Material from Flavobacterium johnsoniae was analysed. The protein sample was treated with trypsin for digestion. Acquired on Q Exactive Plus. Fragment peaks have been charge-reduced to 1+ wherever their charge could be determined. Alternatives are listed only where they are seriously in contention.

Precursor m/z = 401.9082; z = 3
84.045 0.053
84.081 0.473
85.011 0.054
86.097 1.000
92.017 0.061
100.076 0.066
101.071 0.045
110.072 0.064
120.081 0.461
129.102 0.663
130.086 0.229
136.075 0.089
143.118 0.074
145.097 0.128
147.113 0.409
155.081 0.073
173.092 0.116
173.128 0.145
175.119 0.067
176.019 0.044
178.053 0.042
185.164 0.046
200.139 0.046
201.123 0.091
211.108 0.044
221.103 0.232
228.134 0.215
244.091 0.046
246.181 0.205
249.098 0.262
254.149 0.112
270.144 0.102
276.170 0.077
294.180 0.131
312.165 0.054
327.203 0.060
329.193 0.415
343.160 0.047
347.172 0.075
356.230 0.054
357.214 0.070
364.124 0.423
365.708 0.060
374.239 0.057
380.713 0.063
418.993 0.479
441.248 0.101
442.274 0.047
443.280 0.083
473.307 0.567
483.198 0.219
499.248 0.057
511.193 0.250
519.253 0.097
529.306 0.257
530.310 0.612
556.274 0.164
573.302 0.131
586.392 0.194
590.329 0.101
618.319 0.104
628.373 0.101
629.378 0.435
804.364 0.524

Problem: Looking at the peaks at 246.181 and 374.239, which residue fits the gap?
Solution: It works out to 128.058, which fits glutamine (Q) (residue mass 128.059).

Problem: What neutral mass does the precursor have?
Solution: The expression (m/z − 1.00728) × 3 evaluates to 1202.703 Da.

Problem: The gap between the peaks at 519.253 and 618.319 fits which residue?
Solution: Observed 99.066, residue mass 99.068, matched to valine (V).

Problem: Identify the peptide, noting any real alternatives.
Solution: FKENVIVQVK, high

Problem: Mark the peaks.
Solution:
* 84.045 = immonium E-H2O
* 84.081 = immonium K-NH3
* 86.097 = immonium L/I
* 101.071 = immonium Q
* 120.081 = immonium F
* 129.102 = y1-H2O
* 130.086 = y1-NH3
* 147.113 = y1
* 246.181 = y2
* 276.170 = b2
* 327.203 = NVI internal
* 343.160 = ENV internal
* 356.230 = y3-H2O
* 357.214 = y3-NH3
* 374.239 = y3
* 473.307 = y4
* 519.253 = b4
* 529.306 = b9^2
* 586.392 = y5
* 590.329 = a5
* 618.319 = b5